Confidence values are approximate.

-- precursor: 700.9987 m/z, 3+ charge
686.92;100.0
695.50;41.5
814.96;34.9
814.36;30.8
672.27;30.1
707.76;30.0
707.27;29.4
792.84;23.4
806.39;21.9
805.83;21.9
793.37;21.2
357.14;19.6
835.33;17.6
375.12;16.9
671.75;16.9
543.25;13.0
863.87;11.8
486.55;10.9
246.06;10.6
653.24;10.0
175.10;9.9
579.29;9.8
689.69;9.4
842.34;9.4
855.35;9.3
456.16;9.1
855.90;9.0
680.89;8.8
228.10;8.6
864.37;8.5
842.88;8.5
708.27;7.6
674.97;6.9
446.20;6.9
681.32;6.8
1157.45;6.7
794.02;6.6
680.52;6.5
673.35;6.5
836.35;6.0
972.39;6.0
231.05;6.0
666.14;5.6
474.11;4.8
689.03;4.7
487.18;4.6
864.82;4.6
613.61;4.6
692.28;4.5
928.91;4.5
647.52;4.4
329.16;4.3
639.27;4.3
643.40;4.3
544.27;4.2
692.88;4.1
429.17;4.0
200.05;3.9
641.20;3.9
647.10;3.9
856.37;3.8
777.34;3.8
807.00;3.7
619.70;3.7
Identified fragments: {"175.10": "y1 +R", "200.05": "y3++ +SH", "543.25": "y5 +GS", "672.27": "y6 +E", "835.33": "y7 +Y", "972.39": "y8 +H", "1157.45": "y10 +GQ", "579.29": "y10++", "643.40": "y11++ +K", "671.75": "y12++ +G", "707.76": "y13++ +A", "814.36": "y15++ +GR(+0.98)", "863.87": "y16++ +V", "928.91": "y17++ +E", "653.24": "y18+++ +T", "246.06": "b3 +SGT", "375.12": "b4 +E", "474.11": "b5 +V", "228.10": "b3-H2O", "357.14": "b4-H2O", "456.16": "b5-H2O", "842.88": "b17-H2O++", "446.20": "a5", "805.83": "y15-NH3++ or y15-H2O++", "855.35": "y16-NH3++ or y16-H2O++", "544.27": "y5 13C", "673.35": "y6 13C", "836.35": "y7 13C"}
Matches:
* SGTEVGR(+0.98)AGKGQHYEGSSHR, moderate

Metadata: Origin (species): Homo sapiens. Conditions of this sample: material: cervical cytology cells (ThinPrep liquid-based sample); method: Orbitrap Fusion Lumos, DDA. Protease for the digest: trypsin. MS2 resolution: low (0.5 m/z tolerance).